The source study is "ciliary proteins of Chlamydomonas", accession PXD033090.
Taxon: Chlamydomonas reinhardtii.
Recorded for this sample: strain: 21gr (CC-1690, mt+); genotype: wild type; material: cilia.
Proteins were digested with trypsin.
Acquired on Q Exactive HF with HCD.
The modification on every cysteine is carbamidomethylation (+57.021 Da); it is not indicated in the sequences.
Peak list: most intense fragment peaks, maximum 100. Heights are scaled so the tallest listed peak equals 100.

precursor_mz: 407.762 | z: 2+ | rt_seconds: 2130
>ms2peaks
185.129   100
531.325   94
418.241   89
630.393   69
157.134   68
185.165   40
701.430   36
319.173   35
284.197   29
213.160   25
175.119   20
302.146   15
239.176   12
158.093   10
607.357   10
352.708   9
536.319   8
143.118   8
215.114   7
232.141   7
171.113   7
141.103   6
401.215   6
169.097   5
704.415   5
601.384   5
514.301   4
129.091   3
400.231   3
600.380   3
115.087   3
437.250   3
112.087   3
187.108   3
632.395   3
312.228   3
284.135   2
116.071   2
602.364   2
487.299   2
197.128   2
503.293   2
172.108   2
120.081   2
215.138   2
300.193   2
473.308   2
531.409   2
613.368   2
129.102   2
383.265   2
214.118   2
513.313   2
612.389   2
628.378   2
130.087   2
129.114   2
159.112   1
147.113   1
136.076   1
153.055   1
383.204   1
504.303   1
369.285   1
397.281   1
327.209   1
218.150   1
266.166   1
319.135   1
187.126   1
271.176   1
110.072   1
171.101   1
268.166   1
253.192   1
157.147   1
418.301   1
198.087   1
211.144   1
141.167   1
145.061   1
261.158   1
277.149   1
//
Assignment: LAVLVSGR
Est. probability: 0.99
Other contenders: nothing close
Chemical formula: C36H67N11O10; Calculated mass: 813.5072 Da; Cleavages seen: 7 of 7; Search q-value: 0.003; Source protein: Flagellar associated protein (CHLRE_14g614850v5, A0A2K3CXH6); Peptide ends: one end was not made by the enzyme
Interpreted peaks:
y(1)+ 175.119
y(2)+ 232.141
y(3)+ 319.173
y(4)+ 418.241
y(5)+ 531.325
y(5)++ 266.166
y(6)+ 630.393
y(7)+ 701.430
b(2)+ 185.129
b(3)+ 284.197
b(4)+ 397.281
y(1)-NH3+ 158.093
y(2)-NH3+ 215.114
y(3)-NH3+ 302.146
y(4)-H2O+ 400.231
y(4)-NH3+ 401.215
y(5)-H2O+ 513.313
y(5)-NH3+ 514.301
y(6)-H2O+ 612.389
y(6)-NH3+ 613.368
a(2)+ 157.134
a(4)+ 369.285
internal AV-CO 143.118
internal SG 145.061
internal VS-CO 159.112
internal VS-H2O 169.097
internal AV 171.113
internal VL-CO 185.165
internal VS 187.108
internal VL 213.160
internal LVS 300.193
internal VLV 312.228
internal AVLV 383.265
imm. R-NH3 112.087
imm. R 129.114